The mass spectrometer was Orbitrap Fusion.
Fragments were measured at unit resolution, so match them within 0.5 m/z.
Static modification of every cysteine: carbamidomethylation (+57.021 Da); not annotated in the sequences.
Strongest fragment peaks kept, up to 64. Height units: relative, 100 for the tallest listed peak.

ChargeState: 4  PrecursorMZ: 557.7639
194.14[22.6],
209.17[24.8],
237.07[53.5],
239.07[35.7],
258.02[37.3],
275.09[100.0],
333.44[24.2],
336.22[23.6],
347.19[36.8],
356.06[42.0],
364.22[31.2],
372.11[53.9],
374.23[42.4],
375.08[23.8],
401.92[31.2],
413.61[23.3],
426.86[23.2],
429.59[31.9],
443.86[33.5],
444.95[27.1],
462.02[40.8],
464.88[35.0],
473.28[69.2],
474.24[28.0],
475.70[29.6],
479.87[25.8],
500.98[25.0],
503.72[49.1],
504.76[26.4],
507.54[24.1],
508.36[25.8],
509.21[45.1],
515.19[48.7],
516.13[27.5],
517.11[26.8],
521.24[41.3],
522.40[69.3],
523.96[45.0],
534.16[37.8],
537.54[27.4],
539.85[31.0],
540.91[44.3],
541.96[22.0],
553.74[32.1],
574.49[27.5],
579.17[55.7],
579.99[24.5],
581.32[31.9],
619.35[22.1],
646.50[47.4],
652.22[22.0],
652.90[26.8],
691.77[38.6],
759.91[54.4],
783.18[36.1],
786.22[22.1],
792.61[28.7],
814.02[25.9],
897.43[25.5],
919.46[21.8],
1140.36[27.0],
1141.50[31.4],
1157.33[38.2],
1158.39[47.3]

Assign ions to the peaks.
372.11	y3 +CGK[Label:13C(6)15N(2)]
509.21	y4 +H
783.18	y6 +CN
897.43	y7 +N
1157.33	y9 +PY
579.17	y9^2
652.22	y16^3
275.09	b2 +HH
374.23	b3 +V
473.28	b4 +V
237.07	b4^2
194.14	y2-H2O
1140.36	y9-NH3
356.06	b6^2 or b3-H2O
474.24	b4 isotope

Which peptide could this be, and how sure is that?
HHVVHTHSK[Label:13C(6)15N(2)]PYNCNHCGK[Label:13C(6)15N(2)]
Assignment confidence: 0.99